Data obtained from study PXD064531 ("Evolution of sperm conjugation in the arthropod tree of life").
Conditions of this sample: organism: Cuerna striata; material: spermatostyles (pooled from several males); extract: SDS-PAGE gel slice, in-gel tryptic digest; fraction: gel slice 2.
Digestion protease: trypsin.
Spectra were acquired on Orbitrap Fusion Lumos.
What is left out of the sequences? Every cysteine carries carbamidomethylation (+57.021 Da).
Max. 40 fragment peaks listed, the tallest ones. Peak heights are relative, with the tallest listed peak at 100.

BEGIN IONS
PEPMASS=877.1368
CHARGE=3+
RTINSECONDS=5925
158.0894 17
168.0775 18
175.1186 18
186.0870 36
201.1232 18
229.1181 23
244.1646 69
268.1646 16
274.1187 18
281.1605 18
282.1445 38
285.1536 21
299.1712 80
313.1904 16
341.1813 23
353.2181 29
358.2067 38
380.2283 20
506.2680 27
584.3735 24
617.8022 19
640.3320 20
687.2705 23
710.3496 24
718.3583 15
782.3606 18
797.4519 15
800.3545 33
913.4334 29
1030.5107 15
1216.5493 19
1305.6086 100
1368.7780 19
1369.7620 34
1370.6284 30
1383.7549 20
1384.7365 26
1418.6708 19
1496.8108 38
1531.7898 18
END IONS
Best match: QGLVETPLTGHISDFEHAILINPK (confidence 0.90)
Elemental formula: C119H189N31O36
Theoretical neutral mass: 2628.3912 Da
Mass error: -1.0 ppm
Share of listed intensity explained: 42%
Backbone bonds with an ion: 6 of 23
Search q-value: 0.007
Source protein: Cilia- and flagella-associated protein 43 (g.10408, A0A1B6FHM7)
Location: 1039-1062
Precursor neutral mass: 2628.389 Da
Order not shown by the fragments: Q1-G2, V4-H11, I12-I19, P23-K24
Fragment ions: {"244.1646": "y2", "358.2067": "y3", "584.3735": "y5", "1496.8108": "y13", "186.0870": "b2", "299.1712": "b3", "341.1813": "y3-NH3", "640.3320": "y11-NH3^2+", "168.0775": "b2-H2O", "281.1605": "b3-H2O", "282.1445": "b3-NH3", "380.2283": "b4-H2O", "158.0894": "a2", "506.2680": "int PLTGH"}